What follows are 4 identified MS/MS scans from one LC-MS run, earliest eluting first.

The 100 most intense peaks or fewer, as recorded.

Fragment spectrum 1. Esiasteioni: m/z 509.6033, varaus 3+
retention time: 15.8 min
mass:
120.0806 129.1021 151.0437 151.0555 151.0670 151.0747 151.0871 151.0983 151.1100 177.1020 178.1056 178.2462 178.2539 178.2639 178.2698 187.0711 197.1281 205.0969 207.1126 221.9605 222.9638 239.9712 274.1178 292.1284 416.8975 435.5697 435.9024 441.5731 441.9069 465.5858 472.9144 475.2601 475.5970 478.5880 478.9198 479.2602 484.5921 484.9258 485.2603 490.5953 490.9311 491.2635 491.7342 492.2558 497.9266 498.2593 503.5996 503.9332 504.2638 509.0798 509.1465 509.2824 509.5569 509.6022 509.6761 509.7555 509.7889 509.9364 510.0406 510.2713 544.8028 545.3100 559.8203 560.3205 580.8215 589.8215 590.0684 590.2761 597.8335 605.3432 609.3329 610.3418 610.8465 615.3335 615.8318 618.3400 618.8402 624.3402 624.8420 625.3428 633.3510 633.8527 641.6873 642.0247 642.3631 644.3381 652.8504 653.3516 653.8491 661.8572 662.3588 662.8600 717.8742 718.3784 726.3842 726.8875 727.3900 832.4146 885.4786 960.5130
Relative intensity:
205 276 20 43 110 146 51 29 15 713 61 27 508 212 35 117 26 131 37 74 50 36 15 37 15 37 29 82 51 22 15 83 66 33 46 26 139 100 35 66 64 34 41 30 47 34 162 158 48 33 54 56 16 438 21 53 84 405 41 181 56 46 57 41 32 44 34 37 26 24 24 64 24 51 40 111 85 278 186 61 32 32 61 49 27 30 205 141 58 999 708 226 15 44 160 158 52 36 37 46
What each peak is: y6 = 590.2761, y7 = 718.3784, y8 = 832.4146, y9 = 960.5130, y10^2 = 544.8028, y11^2 = 618.3400, y12^3 = 441.5731, y13^3 = 490.5953, b2 = 205.0969, b3 = 292.1284, b10^2 = 597.8335, b11^2 = 633.3510, b12^2 = 661.8572, b13^2 = 726.3842, y2-H2O = 187.0711, y11-H2O^2 = 609.3329, b3-H2O = 274.1178, b13-NH3^2 = 717.8742, a2 = 177.1020, precursor-H2O^3 = 503.5996, precursor^3 = 509.6022, int. FSFK = 510.2713, Imm-F = 120.0806, a2 iso1 = 178.1056, y12^3 iso1 = 441.9069, y13^3 iso1 = 490.9311, y13^3 iso2 = 491.2635, precursor-H2O^3 iso1 = 503.9332, precursor-H2O^3 iso2 = 504.2638, y11^2 iso1 = 618.8402, b11^2 iso1 = 633.8527, b12^2 iso1 = 662.3588, b12^2 iso2 = 662.8600, b13^2 iso1 = 726.8875, b13^2 iso2 = 727.3900
Peptide candidates:
  GFSFKKNKKEAGEG (prob. 99%)
Explained intensity: 53%
From protein: Myristoylated alanine-rich C-kinase substrate (MARCKS, P29966)

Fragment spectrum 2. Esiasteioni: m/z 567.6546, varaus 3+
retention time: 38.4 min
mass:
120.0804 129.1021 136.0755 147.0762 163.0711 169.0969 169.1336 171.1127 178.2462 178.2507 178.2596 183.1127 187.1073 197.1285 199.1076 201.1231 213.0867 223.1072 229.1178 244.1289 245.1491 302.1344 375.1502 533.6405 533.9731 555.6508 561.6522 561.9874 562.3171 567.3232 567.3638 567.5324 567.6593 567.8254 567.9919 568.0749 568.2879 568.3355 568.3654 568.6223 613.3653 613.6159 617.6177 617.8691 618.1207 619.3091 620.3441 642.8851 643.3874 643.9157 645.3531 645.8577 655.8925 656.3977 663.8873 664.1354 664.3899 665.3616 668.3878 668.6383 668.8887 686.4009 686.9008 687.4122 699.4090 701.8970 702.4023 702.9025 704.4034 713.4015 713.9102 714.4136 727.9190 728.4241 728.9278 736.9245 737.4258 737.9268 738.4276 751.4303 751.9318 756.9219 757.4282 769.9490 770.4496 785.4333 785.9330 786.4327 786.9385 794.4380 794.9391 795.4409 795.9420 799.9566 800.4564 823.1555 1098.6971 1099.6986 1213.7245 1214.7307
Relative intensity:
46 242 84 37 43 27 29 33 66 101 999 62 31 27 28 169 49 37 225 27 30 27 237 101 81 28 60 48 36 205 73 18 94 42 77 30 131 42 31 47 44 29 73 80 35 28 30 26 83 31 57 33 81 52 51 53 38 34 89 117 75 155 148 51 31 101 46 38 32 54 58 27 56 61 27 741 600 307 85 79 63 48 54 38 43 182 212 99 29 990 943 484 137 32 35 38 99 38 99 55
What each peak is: y2 = 163.0711, y4 = 375.1502, y12^2 = 642.8851, y13^2 = 686.4009, y14^2 = 736.9245, y15^2 = 794.4380, b2 = 229.1178, b11 = 1213.7245, b14^2 = 769.9490, y14-H2O^2 = 727.9190, y15-H2O^2 = 785.4333, a2 = 201.1231, precursor-H2O^3 = 561.6522, precursor^3 = 567.6593, int. PD = 213.0867, precursor-H2O^3 iso1 = 561.9874, precursor-H2O^3 iso2 = 562.3171, precursor^3 iso1 = 567.9919, y13^2 iso1 = 686.9008, y14-H2O^2 iso1 = 728.4241, y14-H2O^2 iso2 = 728.9278, y14^2 iso1 = 737.4258, y14^2 iso2 = 737.9268, y14^2 iso3 = 738.4276, b14^2 iso1 = 770.4496, y15-H2O^2 iso1 = 785.9330, y15-H2O^2 iso2 = 786.4327, y15-H2O^2 iso3 = 786.9385, y15^2 iso1 = 794.9391, y15^2 iso2 = 795.4409, y15^2 iso3 = 795.9420, b11 iso1 = 1214.7307
Peptide candidates:
  IDTSTIVRKKALPDSG (prob. 90%)
Explained intensity: 58%
From protein: Striatin (STRN, O43815)

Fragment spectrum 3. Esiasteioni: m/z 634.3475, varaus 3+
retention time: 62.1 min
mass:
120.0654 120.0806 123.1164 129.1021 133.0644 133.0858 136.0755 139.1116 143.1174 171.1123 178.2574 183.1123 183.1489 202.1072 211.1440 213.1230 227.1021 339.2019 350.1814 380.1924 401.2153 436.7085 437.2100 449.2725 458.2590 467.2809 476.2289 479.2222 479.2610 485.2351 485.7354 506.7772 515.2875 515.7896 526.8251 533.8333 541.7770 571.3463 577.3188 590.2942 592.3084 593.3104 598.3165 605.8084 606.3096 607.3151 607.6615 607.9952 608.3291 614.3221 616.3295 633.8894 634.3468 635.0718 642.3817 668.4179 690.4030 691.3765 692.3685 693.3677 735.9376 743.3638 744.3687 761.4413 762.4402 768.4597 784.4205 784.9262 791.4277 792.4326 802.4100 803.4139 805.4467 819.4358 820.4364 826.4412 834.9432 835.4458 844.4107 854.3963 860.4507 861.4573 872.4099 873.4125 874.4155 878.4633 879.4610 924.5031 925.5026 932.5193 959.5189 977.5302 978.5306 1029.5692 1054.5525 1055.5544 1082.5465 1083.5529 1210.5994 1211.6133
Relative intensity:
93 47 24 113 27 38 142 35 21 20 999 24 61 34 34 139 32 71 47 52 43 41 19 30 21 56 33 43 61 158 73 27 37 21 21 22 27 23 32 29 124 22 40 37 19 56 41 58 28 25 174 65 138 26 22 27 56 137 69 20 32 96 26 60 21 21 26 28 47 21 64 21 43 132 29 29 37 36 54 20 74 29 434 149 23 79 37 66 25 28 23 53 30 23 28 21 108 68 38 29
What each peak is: y1 = 120.0654, y5 = 577.3188, y6 = 690.4030, y7 = 761.4413, y8 = 924.5031, b2 = 171.1123, b6 = 692.3685, b7 = 791.4277, b8 = 878.4633, b9 = 977.5302, b14^2 = 784.4205, b15^2 = 834.9432, b8-H2O = 860.4507, b9-H2O = 959.5189, b15-NH3^2 = 826.4412, a2 = 143.1174, precursor^3 = 634.3468, Imm-Y = 136.0755, b6 iso1 = 693.3677, y7 iso1 = 762.4402, b14^2 iso1 = 784.9262, b7 iso1 = 792.4326, b15^2 iso1 = 835.4458, b8-H2O iso1 = 861.4573, b8 iso1 = 879.4610, y8 iso1 = 925.5026, b9 iso1 = 978.5306
Peptide candidates:
  VATKYEVSVYALKDTLT (prob. 99%)
Explained intensity: 21%
From protein: Fibronectin (FN1, P02751)

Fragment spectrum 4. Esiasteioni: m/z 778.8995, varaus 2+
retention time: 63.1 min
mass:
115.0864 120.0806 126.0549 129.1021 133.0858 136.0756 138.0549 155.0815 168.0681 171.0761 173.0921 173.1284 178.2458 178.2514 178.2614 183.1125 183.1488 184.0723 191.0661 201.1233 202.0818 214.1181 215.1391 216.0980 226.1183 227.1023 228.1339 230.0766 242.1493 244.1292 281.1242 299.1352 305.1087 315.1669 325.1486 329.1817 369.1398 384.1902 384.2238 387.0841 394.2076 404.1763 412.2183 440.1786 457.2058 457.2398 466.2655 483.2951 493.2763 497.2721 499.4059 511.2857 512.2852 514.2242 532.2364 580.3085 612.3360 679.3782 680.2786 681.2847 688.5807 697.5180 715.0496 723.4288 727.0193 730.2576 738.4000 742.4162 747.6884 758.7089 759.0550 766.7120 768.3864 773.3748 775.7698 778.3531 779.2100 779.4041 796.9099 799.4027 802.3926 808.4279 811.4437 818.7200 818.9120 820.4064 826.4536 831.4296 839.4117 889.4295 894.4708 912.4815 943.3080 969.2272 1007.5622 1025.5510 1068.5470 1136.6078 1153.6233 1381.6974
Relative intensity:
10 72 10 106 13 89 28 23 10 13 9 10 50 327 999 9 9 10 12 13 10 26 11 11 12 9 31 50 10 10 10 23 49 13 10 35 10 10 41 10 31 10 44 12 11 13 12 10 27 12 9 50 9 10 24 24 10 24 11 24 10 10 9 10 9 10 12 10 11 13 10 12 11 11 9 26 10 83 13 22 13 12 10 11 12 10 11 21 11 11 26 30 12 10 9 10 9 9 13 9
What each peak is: y2 = 191.0661, y3 = 305.1087, y4 = 404.1763, y5 = 532.2364, b4 = 299.1352, b5 = 412.2183, b6 = 511.2857, b10 = 912.4815, b11 = 1025.5510, b12 = 1153.6233, y5-H2O = 514.2242, b4-H2O = 281.1242, b5-H2O = 394.2076, b6-H2O = 493.2763, b7-H2O = 580.3085, b8-H2O = 679.3782, b9-NH3 = 808.4279, b10-H2O = 894.4708, b11-H2O = 1007.5622, a3 = 214.1181, a5 = 384.2238, a6 = 483.2951, b6 iso1 = 512.2852
Peptide candidates:
  SGPGIVSVQSIQVNDG (prob. 99%)
Explained intensity: 17%
From protein: Protocadherin Fat 1 (FAT1, Q14517)

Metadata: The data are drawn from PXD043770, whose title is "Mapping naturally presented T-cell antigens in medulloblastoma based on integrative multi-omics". The material is from Homo sapiens. Sample conditions: material: brain tumor tissue; clinical group: medulloblastoma; extract: HLA class II immunoprecipitation (Tü39 and L243). No enzymatic digestion preceded the measurement of these peptides. Spectra from Orbitrap Fusion Lumos, fragmentation method HCD.